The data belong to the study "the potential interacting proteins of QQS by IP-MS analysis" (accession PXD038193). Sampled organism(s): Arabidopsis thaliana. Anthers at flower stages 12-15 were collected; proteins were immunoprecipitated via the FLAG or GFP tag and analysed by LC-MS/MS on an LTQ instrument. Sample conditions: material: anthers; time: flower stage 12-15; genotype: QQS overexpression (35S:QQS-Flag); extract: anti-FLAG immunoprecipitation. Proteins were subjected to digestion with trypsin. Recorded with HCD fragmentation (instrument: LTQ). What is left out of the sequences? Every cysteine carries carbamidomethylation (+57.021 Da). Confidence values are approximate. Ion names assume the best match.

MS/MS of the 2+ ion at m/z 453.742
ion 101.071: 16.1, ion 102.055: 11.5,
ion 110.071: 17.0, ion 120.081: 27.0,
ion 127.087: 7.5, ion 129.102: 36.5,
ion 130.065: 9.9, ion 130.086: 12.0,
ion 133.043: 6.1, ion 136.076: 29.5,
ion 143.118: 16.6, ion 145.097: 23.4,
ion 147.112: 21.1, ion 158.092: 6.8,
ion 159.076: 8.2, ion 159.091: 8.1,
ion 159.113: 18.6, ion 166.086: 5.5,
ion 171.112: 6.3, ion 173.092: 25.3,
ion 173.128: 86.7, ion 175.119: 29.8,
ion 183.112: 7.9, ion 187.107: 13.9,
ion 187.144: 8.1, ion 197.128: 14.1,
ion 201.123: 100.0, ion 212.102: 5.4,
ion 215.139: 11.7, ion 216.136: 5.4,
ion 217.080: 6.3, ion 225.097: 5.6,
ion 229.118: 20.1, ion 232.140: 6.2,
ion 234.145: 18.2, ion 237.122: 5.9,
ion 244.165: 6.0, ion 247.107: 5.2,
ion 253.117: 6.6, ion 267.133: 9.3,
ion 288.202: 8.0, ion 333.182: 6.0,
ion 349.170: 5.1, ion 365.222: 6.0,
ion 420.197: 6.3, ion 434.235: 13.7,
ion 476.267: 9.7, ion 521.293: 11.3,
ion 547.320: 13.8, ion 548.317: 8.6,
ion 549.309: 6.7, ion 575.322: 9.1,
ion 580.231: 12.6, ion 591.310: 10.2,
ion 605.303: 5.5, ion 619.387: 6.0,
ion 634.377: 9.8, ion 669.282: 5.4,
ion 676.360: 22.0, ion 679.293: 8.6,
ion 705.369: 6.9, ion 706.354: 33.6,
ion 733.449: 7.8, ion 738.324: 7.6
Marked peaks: 102.055 is immonium E, 158.092 is y1-NH3, 173.128 is a2, 175.119 is y1, 183.112 is b2-H2O, 201.123 is b2, 232.140 is y2, 476.267 is y4, 605.303 is y5, 706.354 is y6
Top candidate: TVTEMIGR
Chance of being right: 99%
Lower-ranked matches: nothing close
Elemental formula: C37H67N11O13S
Backbone bonds with an ion: 5 of 7
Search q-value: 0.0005
Neutral mass: 905.469 Da
Stretches of unproven order: T1-V2, M5-I6